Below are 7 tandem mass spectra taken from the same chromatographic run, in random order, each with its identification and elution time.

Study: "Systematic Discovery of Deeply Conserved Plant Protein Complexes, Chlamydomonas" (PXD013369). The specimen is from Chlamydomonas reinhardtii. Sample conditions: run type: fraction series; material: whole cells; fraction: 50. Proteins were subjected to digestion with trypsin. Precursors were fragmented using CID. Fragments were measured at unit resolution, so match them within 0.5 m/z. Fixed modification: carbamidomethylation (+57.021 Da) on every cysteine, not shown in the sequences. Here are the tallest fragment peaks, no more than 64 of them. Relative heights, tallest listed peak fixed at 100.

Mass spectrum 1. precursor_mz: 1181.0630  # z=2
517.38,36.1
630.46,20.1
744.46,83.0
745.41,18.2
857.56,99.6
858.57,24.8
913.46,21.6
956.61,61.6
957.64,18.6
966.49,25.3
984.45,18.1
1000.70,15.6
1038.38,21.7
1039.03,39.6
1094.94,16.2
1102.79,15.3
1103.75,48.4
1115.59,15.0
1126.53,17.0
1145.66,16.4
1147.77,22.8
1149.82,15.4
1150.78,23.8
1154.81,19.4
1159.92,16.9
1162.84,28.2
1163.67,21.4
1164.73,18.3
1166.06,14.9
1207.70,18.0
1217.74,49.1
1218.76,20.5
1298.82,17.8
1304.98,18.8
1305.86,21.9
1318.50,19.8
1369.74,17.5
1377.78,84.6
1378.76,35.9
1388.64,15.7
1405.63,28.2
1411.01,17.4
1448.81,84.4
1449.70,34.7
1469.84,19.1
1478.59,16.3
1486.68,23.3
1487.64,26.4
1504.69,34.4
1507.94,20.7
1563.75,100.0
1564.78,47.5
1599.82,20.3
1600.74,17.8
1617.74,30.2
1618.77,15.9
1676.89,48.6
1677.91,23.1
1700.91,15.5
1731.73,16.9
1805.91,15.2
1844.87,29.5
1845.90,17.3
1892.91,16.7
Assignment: YGTFSELDACNFVLNILDGGR
Probability: 99%
Identified fragments: y5 at 517.38; y6 at 630.46; y7 at 744.46; y7 M+1 at 745.41; y8 at 857.56; y8 M+1 at 858.57; b8 at 913.46; y9 at 956.61; y9 M+1 at 957.64; b9-H2O at 966.49; b9 at 984.45; y10 at 1103.75; b10-H2O at 1126.53; y11 at 1217.74; y11 M+1 at 1218.76; y12 at 1377.78; y12 M+1 at 1378.76; b12-NH3 at 1388.64; b12 at 1405.63; y13 at 1448.81; y13 M+1 at 1449.70; b13-H2O at 1486.68; b13-NH3 at 1487.64; b13 at 1504.69; y14 at 1563.75; y14 M+1 at 1564.78; b14-H2O at 1599.82; b14 at 1617.74; b14 M+1 at 1618.77; y15 at 1676.89; y15 M+1 at 1677.91; b15 at 1731.73; y16 at 1805.91; b16 at 1844.87; b16 M+1 at 1845.90; y17 at 1892.91
Recorded at 62.9 min

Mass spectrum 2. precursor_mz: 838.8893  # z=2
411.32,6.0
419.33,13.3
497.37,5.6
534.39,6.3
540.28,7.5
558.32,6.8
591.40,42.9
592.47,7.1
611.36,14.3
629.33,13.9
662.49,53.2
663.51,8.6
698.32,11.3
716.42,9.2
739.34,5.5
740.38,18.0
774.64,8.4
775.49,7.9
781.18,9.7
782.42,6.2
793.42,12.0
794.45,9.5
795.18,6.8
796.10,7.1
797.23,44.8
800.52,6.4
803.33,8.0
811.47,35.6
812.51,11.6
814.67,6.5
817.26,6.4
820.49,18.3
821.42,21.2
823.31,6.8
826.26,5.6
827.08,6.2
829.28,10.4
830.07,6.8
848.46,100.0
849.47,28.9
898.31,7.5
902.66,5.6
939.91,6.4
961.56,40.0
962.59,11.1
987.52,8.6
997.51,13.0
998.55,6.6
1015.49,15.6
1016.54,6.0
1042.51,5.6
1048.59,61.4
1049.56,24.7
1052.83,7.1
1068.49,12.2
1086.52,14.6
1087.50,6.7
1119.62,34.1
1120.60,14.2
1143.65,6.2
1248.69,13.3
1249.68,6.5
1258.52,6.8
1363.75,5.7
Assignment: AGAGGDEASIWAGDLMR
Probability: 99%
Identified fragments: b6-H2O at 411.32; y3 at 419.33; y4 at 534.39; b7-H2O at 540.28; b7 at 558.32; y5 at 591.40; y5 M+1 at 592.47; b8-H2O at 611.36; b8 at 629.33; y6 at 662.49; y6 M+1 at 663.51; b9-H2O at 698.32; b9 at 716.42; y14++ at 739.34; b10-H2O at 811.47; b10-H2O M+1 at 812.51; y7 at 848.46; y7 M+1 at 849.47; y8 at 961.56; y8 M+1 at 962.59; a11 at 987.52; b11-H2O at 997.51; b11-H2O M+1 at 998.55; b11 at 1015.49; b11 M+1 at 1016.54; y9 at 1048.59; y9 M+1 at 1049.56; b12-H2O at 1068.49; b12 at 1086.52; b12 M+1 at 1087.50; y10 at 1119.62; y10 M+1 at 1120.60; b13 at 1143.65; y11 at 1248.69; y11 M+1 at 1249.68; b14 at 1258.52; y12 at 1363.75
Recorded at 51.7 min

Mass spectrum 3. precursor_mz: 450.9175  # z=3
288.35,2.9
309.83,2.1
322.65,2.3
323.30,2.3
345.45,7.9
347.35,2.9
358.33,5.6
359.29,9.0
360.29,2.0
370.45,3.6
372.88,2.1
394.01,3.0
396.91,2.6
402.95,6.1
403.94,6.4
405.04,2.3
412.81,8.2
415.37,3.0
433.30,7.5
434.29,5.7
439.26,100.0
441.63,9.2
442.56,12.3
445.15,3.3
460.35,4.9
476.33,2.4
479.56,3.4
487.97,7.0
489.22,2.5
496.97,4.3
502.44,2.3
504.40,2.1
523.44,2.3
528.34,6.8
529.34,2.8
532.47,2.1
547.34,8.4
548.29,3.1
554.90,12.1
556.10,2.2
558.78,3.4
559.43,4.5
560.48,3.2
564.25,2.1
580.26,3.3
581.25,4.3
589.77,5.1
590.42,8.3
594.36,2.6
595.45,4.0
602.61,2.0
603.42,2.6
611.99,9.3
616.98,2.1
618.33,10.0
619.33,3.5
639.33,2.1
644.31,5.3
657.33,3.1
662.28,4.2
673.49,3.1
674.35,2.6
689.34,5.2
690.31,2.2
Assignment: KYAIAAADSTALR
Probability: 99%
Identified fragments: y3 at 359.29; y3 M+1 at 360.29; y4 at 460.35; b4 at 476.33; y5 or b5 at 547.34; a6 at 590.42; y12++ at 611.99; b6 at 618.33; b6 M+1 at 619.33
Recorded at 26.5 min

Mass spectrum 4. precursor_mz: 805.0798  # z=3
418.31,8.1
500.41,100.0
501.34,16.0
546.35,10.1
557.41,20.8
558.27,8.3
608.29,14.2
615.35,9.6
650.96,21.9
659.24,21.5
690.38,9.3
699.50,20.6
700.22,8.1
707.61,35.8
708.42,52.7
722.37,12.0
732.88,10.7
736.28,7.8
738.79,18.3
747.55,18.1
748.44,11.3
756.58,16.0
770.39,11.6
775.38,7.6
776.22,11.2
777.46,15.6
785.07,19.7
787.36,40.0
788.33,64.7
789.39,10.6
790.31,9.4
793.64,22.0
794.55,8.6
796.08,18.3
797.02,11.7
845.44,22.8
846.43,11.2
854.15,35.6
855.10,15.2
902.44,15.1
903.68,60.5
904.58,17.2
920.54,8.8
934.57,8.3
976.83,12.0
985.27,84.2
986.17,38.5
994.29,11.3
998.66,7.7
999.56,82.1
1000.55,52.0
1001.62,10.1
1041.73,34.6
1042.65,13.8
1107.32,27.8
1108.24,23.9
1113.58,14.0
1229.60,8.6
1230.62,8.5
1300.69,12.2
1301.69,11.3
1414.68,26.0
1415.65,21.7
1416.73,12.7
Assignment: AEMLYVNVHTAANPGGEIQGTLK
Probability: 99%
Identified fragments: y4 at 418.31; y10++ at 500.41; y5 at 546.35; y11++ at 557.41; b5 at 608.29; b11++ at 615.35; b12++ at 650.96; y6 at 659.24; b13++ or b6 at 707.61; y15++ or b14-H2O++ at 747.55; b14++ at 756.58; y7-H2O at 770.39; y22-H2O+++ at 775.38; b15++ at 785.07; y7 at 788.33; y7 M+1 at 789.39; y8 at 845.44; y8 M+1 at 846.43; y17++ at 854.15; y9 at 902.44; y18++ at 903.68; b8 at 920.54; b18++ at 934.57; y19++ at 985.27; b19++ at 998.66; y10 at 999.56; y10 M+1 at 1000.55; y20++ at 1041.73; y21++ at 1107.32; y11 at 1113.58; b11 at 1229.60; b12 at 1300.69; b12 M+1 at 1301.69; b13 at 1414.68; b13 M+1 at 1415.65
Recorded at 45.7 min

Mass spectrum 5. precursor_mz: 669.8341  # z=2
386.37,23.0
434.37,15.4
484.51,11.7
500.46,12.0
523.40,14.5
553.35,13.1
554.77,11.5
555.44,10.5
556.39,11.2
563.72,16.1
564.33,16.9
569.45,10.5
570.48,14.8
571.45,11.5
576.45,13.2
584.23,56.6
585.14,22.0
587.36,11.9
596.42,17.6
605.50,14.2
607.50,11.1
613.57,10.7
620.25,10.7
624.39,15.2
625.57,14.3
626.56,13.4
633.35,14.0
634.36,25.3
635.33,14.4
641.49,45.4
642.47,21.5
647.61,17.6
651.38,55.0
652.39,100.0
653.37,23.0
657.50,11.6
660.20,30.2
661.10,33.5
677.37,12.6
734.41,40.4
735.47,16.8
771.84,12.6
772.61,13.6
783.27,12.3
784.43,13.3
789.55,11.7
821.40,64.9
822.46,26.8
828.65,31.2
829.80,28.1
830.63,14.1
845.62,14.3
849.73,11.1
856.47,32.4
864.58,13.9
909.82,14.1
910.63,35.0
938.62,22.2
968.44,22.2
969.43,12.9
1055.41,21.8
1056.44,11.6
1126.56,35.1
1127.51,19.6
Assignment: LVASFSGGWQMR
Probability: 99%
Identified fragments: y3 at 434.37; b6-H2O at 587.36; y4 at 620.25; precursor-H2O++ at 661.10; y5 at 677.37; y6 at 734.41; y6 M+1 at 735.47; y7 at 821.40; y7 M+1 at 822.46; y8 at 968.44; y8 M+1 at 969.43; y9 at 1055.41; y9 M+1 at 1056.44; y10 at 1126.56; y10 M+1 at 1127.51
Recorded at 47.7 min

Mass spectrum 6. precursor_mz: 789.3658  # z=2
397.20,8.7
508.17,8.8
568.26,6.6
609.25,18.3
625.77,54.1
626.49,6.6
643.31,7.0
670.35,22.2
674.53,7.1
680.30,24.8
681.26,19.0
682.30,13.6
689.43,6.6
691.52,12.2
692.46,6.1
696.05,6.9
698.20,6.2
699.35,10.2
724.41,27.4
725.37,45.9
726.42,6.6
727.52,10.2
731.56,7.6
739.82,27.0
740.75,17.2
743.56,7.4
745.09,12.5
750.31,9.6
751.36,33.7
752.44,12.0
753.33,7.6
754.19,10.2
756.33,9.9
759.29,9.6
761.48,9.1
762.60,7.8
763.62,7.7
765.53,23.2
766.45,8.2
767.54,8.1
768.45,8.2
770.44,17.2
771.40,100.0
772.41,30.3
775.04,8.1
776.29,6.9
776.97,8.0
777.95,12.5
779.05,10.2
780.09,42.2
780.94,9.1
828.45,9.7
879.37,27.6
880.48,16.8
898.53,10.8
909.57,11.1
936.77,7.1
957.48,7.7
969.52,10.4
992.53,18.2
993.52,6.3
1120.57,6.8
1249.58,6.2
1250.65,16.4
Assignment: EAQEQLQAATDSMR
Probability: 99%
Identified fragments: y4 at 508.17; b5-H2O at 568.26; y5 at 609.25; y11++ at 625.77; y6 at 680.30; y12++ at 689.43; b6 at 699.35; y7 at 751.36; y7 M+1 at 752.44; precursor-H2O++ at 780.09; y8 at 879.37; y8 M+1 at 880.48; b8 at 898.53; b9 at 969.52; y9 at 992.53; y9 M+1 at 993.52; y10 at 1120.57; y11 at 1249.58
Recorded at 33.0 min

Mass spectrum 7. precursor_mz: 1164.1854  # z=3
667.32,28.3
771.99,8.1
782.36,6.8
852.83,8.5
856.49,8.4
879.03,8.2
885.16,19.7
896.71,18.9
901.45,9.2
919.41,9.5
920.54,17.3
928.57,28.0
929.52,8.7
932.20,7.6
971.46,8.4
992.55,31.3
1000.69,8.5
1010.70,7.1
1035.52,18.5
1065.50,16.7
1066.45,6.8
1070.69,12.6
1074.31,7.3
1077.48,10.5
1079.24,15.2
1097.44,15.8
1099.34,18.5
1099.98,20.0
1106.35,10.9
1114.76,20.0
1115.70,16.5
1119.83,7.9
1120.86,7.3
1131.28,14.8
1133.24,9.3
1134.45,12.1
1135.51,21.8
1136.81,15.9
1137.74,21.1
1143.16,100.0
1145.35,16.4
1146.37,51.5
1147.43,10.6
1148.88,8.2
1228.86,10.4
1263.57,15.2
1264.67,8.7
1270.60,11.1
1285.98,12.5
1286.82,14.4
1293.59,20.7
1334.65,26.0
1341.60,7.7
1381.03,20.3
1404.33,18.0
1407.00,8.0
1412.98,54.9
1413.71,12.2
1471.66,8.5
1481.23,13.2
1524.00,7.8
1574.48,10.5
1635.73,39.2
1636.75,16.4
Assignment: SNAAGEHPDVVTDINDSPEAHAEVDEM[Oxidation]AQAQAR
Probability: 99%
Identified fragments: b7 at 667.32; y14++ or y21+++ at 771.99; y16++ at 885.16; y8 at 920.54; y17++ at 928.57; b20++ at 1010.70; y9 at 1035.52; b11 at 1077.48; b21++ at 1079.24; y20++ at 1099.98; b22++ at 1114.76; y10 at 1134.45; y32+++ at 1135.51; b24++ at 1228.86; y11 at 1263.57; y11 M+1 at 1264.67; b25++ at 1285.98; b13 at 1293.59; y12 at 1334.65; b26-H2O++ at 1341.60; y26++ at 1412.98; y13 at 1471.66; y27++ at 1481.23; b29++ at 1524.00; y29++ at 1574.48; b16 at 1635.73; b16 M+1 at 1636.75
Recorded at 36.1 min